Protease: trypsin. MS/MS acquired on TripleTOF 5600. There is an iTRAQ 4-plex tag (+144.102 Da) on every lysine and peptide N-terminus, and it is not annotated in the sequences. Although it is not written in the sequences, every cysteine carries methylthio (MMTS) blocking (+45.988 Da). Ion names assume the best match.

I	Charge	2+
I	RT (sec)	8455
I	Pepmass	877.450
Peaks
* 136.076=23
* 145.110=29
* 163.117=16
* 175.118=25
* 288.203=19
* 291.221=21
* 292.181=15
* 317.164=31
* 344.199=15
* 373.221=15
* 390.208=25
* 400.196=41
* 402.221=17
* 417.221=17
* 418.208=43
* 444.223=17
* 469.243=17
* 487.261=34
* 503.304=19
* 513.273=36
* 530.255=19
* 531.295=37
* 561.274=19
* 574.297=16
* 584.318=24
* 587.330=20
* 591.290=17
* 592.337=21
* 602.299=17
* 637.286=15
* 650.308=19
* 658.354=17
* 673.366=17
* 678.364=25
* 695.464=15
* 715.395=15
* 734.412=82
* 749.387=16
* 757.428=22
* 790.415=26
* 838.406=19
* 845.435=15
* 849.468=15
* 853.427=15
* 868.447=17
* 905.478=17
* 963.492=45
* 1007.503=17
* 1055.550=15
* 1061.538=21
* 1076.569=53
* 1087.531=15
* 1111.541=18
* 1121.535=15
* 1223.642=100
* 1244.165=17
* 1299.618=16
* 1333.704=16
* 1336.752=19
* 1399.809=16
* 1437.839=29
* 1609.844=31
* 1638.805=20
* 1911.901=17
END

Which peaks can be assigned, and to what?
145.110 (tag ion); 175.118 (y1); 288.203 (y2); 390.208 (a3); 400.196 (b3-H2O); 418.208 (b3); 513.273 (b4-H2O); 531.295 (b4); 678.364 (b5); 734.412 (y6); 868.447 (precursor-H2O^2+); 905.478 (b7); 963.492 (y8); 1076.569 (y9); 1223.642 (y10); 1336.752 (y11)

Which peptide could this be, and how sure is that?
- GDTIFLNDGFIELR (confidence 99%)